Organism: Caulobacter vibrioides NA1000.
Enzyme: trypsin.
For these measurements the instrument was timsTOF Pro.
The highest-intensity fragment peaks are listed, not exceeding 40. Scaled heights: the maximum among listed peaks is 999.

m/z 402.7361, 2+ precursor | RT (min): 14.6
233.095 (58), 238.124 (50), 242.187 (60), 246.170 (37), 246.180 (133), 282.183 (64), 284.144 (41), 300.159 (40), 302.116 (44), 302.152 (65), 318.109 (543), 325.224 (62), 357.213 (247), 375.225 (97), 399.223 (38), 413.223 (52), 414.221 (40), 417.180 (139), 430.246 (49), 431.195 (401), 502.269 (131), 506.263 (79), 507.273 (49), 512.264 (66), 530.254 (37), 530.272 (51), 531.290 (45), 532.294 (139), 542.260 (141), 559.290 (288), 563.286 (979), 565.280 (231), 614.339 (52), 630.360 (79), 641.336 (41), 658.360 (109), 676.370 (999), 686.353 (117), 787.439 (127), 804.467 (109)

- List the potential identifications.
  {"KLGMEVK": 0.99}

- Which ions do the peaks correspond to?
  - b2, 242.187
- y2, 246.180
- b3-NH3, 282.183
- internal LGM, 302.152
- internal GME, 318.109
- y3-H2O, 357.213
- y3, 375.225
- b4-NH3, 413.223
- internal GMEV, 417.180
- b4, 430.246
- internal LGME, 431.195
- y4, 506.263
- b5-NH3, 542.260
- b5, 559.290
- y5, 563.286
- a6, 630.360
- b6-NH3, 641.336
- b6, 658.360
- y6, 676.370
- parent, 804.467